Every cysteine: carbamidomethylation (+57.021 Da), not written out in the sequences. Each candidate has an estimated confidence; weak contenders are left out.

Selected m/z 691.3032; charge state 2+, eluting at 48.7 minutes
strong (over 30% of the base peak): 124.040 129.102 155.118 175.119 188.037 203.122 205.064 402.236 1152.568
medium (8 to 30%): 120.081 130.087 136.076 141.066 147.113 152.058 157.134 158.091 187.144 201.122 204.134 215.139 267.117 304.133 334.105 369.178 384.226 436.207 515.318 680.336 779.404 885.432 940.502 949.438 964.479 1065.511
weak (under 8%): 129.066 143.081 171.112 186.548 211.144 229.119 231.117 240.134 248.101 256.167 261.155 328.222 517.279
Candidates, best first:
1. GM[Oxidation]VEGM[Oxidation]DDLPTGK: 99%
Modifications: oxidation on M2 and oxidation on M6; Elemental formula: C55H92N14O23S2; Calculated monoisotopic mass: 1380.5901 Da; Mass error: +1.3 ppm; Share of listed intensity explained: 39%; Cleavages seen: 7 of 12; Observed mass: 1380.592 Da
Fragment ions: 402.236 -> y4, 205.064 -> b2, 129.102 -> y1-H2O, 204.134 -> y2, 147.113 -> y1, 304.133 -> b3, 515.318 -> y5, 130.087 -> y1-NH3, 384.226 -> y4-H2O, 949.438 -> y9, 141.066 -> b2-CH4SO, 885.432 -> y9-CH4SO, 334.105 -> int EGM[Oxidation], 369.178 -> b4-CH4SO, 240.134 -> b3-CH4SO
Probable second peptide in the scan: VMSTGQVYNIDR (2+), giving 175.119 -> y1, 231.117 -> b2, 680.336 -> y5, 779.404 -> y6, 964.479 -> y8, 1152.568 -> y10

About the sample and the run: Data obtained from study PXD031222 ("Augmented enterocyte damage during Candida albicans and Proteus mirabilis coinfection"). Organisms in this study: Candida albicans and Proteus mirabilis HI4320. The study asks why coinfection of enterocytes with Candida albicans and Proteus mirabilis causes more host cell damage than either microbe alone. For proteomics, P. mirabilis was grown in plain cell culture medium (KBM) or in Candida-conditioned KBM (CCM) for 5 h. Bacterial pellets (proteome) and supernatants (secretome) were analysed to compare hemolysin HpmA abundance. Proteins were cut into peptides with trypsin. The data come from Q Exactive HF.